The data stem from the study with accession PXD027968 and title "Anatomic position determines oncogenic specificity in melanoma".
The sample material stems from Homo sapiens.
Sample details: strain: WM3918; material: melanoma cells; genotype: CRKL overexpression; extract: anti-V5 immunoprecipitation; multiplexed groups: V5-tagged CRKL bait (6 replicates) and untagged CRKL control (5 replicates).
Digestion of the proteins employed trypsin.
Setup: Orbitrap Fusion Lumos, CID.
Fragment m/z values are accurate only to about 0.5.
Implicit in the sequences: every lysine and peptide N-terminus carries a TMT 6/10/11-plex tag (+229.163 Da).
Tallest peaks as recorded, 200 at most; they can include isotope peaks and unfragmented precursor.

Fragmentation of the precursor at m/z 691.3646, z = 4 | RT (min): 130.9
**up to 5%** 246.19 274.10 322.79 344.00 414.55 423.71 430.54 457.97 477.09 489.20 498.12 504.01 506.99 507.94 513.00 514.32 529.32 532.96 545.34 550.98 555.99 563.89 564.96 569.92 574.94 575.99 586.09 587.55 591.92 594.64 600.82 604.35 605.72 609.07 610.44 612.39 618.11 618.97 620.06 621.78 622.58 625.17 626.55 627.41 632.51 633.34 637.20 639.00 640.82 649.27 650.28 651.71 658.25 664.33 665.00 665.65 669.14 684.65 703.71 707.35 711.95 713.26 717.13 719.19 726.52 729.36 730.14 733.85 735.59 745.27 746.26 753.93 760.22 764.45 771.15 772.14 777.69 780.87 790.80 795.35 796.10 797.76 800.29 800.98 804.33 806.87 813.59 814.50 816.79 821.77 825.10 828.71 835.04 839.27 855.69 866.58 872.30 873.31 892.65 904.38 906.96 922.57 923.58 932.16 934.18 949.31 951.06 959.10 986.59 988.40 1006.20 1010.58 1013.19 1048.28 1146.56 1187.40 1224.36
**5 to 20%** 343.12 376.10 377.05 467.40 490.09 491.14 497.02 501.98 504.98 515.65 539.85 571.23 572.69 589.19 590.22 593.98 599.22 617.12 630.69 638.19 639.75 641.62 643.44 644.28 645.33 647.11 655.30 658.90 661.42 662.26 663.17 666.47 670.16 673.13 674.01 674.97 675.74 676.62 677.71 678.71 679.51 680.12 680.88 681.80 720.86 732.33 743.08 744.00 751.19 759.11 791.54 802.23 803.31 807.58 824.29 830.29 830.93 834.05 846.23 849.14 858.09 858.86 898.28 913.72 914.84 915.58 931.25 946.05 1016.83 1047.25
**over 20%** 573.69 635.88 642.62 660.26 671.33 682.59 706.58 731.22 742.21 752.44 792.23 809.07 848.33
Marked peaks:
752.44 → y(12)(2+)
539.85 → y(13)(3+) +I
858.86 → y(14)(2+) +V
343.12 → b(1) +L
644.28 → b(4) +PGF
573.69 → y(9)(2+) or b(9)(2+)
809.07 → y(13)(2+) or b(13)(2+)
ID: LPGFSDSNVIEVEHHLQVEEVR
Posterior probability: 90%
Molecular formula: C119[13C]4H193N32[15N]O39 | Calculated mass: 2761.4238 Da | Share of listed intensity explained: 14% | Bonds covered: 5 of 21 | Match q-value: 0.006 | From protein: Lysyl oxidase homolog 3 (LOXL3, P58215) | Residues: 149-170 | Taxon: Homo sapiens | Order taken from the database: P2-F4, S5-N8, E11-R22